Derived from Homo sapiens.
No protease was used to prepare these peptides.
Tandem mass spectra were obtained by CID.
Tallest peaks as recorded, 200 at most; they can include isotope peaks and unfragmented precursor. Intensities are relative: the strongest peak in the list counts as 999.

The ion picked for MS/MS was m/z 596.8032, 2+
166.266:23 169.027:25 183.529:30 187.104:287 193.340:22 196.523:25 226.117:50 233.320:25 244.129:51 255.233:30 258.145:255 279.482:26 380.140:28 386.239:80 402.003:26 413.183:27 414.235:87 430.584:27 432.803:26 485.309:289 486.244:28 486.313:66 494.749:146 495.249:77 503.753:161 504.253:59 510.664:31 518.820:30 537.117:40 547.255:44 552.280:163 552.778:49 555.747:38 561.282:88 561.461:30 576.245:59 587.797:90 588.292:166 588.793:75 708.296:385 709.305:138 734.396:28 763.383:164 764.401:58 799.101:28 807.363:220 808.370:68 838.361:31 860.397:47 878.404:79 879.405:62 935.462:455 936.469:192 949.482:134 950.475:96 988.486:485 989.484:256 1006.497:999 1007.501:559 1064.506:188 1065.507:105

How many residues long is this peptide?
Peptide length = 10 residues.

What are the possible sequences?
1. KDWYDVKAPA: 0.99

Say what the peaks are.
187.10 y2 +PA | 258.15 y3 +A | 386.24 y4 +K | 485.31 y5 +V | 949.48 y8 +WYD | 1064.51 y9 +D | 244.13 b2 +KD | 708.30 b5 +WYD | 807.36 b6 +V | 935.46 b7 +K | 1006.50 b8 +A | 503.75 b8²⁺ | 552.28 b9²⁺ +P | 226.12 b2-H2O | 413.18 b3-NH3 | 576.25 b4-NH3 | 988.49 b8-H2O | 494.75 b8-H2O²⁺ | 587.80 precursor-H2O²⁺ | 588.29 precursor-NH3²⁺ | 414.24 internal DVKA | 486.31 y5 13C | 495.25 b8-H2O²⁺ 13C | 504.25 b8²⁺ 13C | 552.78 b9²⁺ 13C | 588.79 precursor-NH3²⁺ 13C | 709.31 b5 13C | 808.37 b6 13C | 936.47 b7 13C | 989.48 b8-H2O 13C | 1007.50 b8 13C | 1065.51 y9 13C